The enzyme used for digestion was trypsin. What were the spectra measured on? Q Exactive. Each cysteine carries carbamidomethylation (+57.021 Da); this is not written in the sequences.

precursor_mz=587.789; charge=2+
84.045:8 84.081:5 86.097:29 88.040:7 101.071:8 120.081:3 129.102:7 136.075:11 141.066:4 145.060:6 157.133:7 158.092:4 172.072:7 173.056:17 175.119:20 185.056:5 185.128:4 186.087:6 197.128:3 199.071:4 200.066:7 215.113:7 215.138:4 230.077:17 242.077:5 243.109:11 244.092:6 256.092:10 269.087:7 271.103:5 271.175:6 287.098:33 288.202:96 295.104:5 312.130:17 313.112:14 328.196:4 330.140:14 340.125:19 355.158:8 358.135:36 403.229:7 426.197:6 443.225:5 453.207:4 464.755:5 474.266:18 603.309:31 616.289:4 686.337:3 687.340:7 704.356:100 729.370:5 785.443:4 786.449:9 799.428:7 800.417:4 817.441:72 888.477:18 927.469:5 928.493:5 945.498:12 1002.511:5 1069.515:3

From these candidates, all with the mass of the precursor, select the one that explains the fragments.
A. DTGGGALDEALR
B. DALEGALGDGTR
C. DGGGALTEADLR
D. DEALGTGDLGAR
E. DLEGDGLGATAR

DGGGALTEADLR, option C. Tally of matched b and y ions: 3 for A, 1 for B, 14 for C, 1 for D and 1 for E.

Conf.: near certain
Interpreted peaks:
84.045	immonium E-H2O
86.097	immonium L/I
88.040	a1
145.060	a2
157.133	int. AL-CO
158.092	y1-NH3
172.072	int. GGG
173.056	b2
175.119	y1
185.128	int. AL
186.087	int. GGA
197.128	int. LT-H2O
215.138	int. LT
230.077	b3
243.109	int. GGGA
269.087	b4-H2O
271.175	y2-NH3
287.098	b4
288.202	y2
330.140	a5
340.125	b5-H2O
358.135	b5
403.229	y3
453.207	b6-H2O
474.266	y4
603.309	y5
704.356	y6
799.428	y7-H2O
800.417	y7-NH3
817.441	y7
888.477	y8
945.498	y9
1002.511	y10